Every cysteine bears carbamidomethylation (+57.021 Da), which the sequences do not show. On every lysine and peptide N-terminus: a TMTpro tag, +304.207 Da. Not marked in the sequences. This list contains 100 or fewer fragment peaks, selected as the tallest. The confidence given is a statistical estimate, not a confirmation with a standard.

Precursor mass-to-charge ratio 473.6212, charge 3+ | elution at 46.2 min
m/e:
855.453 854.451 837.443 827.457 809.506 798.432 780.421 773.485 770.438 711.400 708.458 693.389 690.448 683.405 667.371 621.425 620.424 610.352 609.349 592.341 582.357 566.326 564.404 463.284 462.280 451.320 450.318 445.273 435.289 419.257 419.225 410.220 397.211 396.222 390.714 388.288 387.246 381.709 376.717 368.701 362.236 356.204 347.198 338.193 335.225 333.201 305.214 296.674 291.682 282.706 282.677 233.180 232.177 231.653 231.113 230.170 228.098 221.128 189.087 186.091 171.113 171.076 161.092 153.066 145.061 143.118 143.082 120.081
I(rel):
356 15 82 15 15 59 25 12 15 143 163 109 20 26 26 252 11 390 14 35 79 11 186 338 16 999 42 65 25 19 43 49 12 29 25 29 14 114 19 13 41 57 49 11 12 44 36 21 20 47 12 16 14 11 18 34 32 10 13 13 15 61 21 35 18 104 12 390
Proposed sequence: GTFTSGLK (prob. 0.99)
Precursor error: -0.6 ppm
Matched intensity: 82%
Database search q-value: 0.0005
Organism: Mus musculus
Neutral mass: 1417.842 Da
Residues the ladder does not order: none
Annotated peaks: 451.320 y1, 564.404 y2, 282.706 y2^2, 621.425 y3, 708.458 y4, 809.506 y5, 362.236 b1, 463.284 b2, 610.352 b3, 711.400 b4, 798.432 b5, 855.453 b6, 690.448 y4-H2O, 445.273 b2-H2O, 592.341 b3-H2O, 693.389 b4-H2O, 780.421 b5-H2O, 837.443 b6-H2O, 435.289 a2, 582.357 a3, 683.405 a4, 770.438 a5, 827.457 a6, 143.118 GL-CO internal, 145.061 SG internal, 161.092 TS-CO internal, 171.076 TS-H2O internal, 171.113 GL internal, 189.087 TS internal, 120.081 immonium F, 305.214 whole tag

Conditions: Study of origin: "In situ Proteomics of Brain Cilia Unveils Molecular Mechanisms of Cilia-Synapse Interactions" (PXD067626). Source organism: Mus musculus. Proteins were digested with trypsin. Fragmentation = HCD.